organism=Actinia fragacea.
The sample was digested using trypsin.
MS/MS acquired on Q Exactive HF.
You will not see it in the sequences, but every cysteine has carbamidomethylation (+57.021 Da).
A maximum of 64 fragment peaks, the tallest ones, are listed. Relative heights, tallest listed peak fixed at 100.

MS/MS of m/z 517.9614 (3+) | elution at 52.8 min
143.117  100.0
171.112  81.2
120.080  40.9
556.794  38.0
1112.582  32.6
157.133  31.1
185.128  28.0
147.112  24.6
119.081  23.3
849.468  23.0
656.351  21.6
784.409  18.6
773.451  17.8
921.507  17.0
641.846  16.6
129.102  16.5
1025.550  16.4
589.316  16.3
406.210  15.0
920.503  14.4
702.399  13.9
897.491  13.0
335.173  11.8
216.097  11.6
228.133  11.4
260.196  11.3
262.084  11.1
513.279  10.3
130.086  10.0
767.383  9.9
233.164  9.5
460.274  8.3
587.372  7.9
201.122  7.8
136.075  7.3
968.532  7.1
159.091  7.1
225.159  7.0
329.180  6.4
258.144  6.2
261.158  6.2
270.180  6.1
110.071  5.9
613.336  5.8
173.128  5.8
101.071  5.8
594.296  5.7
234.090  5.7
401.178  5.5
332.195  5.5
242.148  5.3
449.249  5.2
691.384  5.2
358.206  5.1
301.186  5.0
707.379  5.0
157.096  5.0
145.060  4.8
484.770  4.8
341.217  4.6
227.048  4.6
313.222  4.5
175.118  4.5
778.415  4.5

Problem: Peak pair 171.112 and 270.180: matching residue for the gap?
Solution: A difference of 99.068 is observed; it matches valine (V), residue mass 99.068.

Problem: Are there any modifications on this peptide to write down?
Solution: No reportable modification.

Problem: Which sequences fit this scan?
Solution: VAVGISGAIQHLAGMK
Probability: 99%

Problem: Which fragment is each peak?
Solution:
147.11: y1 +K
335.17: y3 +GM
406.21: y4 +A
656.35: y6 +HL
784.41: y7 +Q
897.49: y8 +I
449.25: y8++
968.53: y9 +A
484.77: y9++
1025.55: y10 +G
513.28: y10++
1112.58: y11 +S
556.79: y11++
613.34: y12++ +I
641.85: y13++ +G
691.38: y14++ +V
171.11: b2 +VA
270.18: b3 +V
129.10: y1-H2O
130.09: y1-NH3
767.38: y7-NH3
143.12: a2
145.06: int. SG
157.10: int. VG
157.13: int. AI-CO
173.13: int. IS-CO
185.13: int. AI
201.12: int. IS
216.10: int. SGA
228.13: int. AVG
242.15: int. IQ
258.14: int. GIS
329.18: int. ISGA
341.22: int. AVGI
101.07: immonium Q
110.07: immonium H

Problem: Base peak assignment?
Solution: You are looking at a2 at m/z 143.117, which corresponds to the first 2 residues (VA), charge 1+, minus CO.

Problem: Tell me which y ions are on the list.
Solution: y1, y3, y4, y6, y7, y8, y9, y10, y11, y12, y13 and y14.